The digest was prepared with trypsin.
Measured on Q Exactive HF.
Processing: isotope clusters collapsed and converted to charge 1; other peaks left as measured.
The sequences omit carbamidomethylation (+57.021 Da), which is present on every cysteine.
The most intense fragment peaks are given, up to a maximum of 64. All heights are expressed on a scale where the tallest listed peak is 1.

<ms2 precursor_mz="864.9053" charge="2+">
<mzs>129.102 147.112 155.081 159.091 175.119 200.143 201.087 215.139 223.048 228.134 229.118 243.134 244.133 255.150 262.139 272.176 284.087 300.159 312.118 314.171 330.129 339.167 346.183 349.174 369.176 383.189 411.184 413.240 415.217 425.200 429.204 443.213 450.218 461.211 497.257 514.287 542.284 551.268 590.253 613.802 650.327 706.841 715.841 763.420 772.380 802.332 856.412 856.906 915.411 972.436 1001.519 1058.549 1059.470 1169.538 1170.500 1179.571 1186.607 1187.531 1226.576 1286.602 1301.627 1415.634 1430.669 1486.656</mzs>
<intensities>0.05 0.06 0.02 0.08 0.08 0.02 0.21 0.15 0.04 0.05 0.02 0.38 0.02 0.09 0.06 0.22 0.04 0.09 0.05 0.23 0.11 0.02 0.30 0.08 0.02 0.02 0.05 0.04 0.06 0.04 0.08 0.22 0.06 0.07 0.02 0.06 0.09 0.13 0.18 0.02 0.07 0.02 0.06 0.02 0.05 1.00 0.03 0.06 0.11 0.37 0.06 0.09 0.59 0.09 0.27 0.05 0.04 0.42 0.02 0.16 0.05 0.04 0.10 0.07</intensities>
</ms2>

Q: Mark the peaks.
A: 175.119 is y1; 346.183 is y3; 461.211 is y4; 590.253 is y5; 802.332 is y7; 915.411 is y8; 972.436 is y9; 1059.470 is y10; 1187.531 is y11; 1286.602 is y12; 1415.634 is y13; 243.134 is b2; 314.171 is b3; 443.213 is b4; 542.284 is b5; 1170.500 is y11-NH3; 425.200 is b4-H2O; 215.139 is a2; 415.217 is a4; 514.287 is a5; 201.087 is internal-EA; 228.134 is internal-VQ; 229.118 is internal-EV; 312.118 is internal-EAE-H2O; 330.129 is internal-EAE; 383.189 is internal-GLPD

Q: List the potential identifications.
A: LEAEVQSGLPDEDGNR (secure)

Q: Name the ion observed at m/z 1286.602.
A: What appears at m/z 1286.602 is y12, namely the last 12 residues (VQSGLPDEDGNR), charge 1+.